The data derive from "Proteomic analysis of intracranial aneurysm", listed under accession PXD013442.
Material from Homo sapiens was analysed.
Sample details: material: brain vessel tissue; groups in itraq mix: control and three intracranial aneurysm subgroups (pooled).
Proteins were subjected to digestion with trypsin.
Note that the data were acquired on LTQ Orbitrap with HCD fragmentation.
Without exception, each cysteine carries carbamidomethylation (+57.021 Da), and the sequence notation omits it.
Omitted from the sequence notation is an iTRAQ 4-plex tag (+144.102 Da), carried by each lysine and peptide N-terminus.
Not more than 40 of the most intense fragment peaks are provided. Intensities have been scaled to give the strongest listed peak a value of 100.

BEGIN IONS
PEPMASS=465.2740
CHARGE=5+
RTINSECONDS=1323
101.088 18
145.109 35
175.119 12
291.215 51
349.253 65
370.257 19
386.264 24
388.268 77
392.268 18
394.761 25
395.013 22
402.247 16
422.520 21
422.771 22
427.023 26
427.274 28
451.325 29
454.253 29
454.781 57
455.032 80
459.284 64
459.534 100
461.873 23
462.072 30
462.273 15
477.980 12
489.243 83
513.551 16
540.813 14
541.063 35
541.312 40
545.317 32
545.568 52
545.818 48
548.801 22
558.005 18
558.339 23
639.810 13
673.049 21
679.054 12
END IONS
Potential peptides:
#1 QTDEEKEELKKPK: 90%
Mods: only the fixed ones | Elemental formula: C88[13C]15H176N23[15N]5O31 | Explained intensity: 31% | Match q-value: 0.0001 | Source protein: Adipocyte enhancer-binding protein 1 (AEBP1, Q8IUX7) | Protein positions: 331-343 | Taxon: Homo sapiens | Measured neutral mass: 2321.334 Da | Order not fixed by the main ion series: Q1-D3, E4-E7, L9-K11
Fragment assignments: y1 = 291.215, y2 = 388.268, y5 3+ = 349.253, y6 3+ = 392.268, b3 = 489.243, y2-H2O = 370.257, precursor-NH3 5+ = 461.873, cleaved tag = 145.109, precursor-NH3 5+ iso1 = 462.072, precursor-NH3 5+ iso2 = 462.273